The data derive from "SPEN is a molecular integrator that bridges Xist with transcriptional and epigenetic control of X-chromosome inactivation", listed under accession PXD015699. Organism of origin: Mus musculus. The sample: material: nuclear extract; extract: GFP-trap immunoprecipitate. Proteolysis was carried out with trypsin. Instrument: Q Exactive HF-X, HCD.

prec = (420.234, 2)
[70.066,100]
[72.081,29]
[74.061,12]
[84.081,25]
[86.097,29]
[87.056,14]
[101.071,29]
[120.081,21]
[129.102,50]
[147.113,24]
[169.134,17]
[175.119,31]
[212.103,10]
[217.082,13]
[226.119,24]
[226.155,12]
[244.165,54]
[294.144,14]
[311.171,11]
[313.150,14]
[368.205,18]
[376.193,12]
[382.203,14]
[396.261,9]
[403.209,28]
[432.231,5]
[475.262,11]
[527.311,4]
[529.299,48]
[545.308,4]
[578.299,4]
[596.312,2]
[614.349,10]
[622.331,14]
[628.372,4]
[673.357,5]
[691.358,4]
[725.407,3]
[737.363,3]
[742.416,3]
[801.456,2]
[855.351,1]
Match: NPVPGVEK (confidence 95%)
Modified residues: none; Explained intensity: 44%; Observed mass: 838.453 Da; Order not fixed by the main ion series: N1-P2, P4-E7
Fragment ions: 147.113 = y1 | 529.299 = y5 | 628.372 = y6 | 212.103 = b2 | 311.171 = b3 | 129.102 = y1-H2O | 294.144 = b3-NH3 | 87.056 = a1 | 70.066 = Imm-P | 72.081 = Imm-V | 84.081 = Imm-K-NH3